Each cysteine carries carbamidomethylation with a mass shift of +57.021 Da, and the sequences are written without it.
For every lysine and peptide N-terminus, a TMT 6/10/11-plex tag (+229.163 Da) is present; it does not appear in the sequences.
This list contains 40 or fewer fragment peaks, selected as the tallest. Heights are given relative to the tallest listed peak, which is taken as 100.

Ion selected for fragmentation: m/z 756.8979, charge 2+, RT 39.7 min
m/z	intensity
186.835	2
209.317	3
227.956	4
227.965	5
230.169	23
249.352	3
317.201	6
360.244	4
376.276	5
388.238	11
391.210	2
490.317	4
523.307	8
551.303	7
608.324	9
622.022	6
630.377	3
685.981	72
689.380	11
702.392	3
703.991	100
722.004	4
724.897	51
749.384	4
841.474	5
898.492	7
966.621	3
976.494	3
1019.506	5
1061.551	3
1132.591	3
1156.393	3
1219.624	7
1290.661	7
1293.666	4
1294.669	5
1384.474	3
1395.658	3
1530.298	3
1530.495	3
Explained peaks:
| m/z | ion |
|---|---|
| 376.276 | y1 |
| 490.317 | y2 |
| 317.201 | b1 |
| 388.238 | b2 |
| 551.303 | b3 |
| 608.324 | b4 |
| 630.377 | y4-CH4SO |
| 841.474 | y6-CH4SO |
| 898.492 | y7-CH4SO |
| 1061.551 | y8-CH4SO |
| 1132.591 | y9-CH4SO |
| 360.244 | a2 |
| 523.307 | a3 |
| 724.897 | precursor-CH4SO^2+ |
| 230.169 | cleaved tag |
Proposed peptide: SAYGPNGM[Oxidation]NK
Reliability: 90%
Modified residues: oxidation on M8
Molecular formula: C59[13C]8H107N15[15N]2O20S
Monoisotopic mass: 1511.7808 Da
Precursor mass error: +0.3 ppm
Precursor neutral mass: 1511.781 Da
Order not fixed by the main ion series: P5-M8

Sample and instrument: The biological source of the sample is Drosophila melanogaster. Sample details: material: embryos; time: 18-24 h after egg laying; extract: anti-HA immunoprecipitation; mixed conditions: BRWD3-HA IP and Oregon-R control IP, 3 replicates each. Proteins were cut into peptides with trypsin. Mass spectrometer Orbitrap Fusion, fragmentation HCD.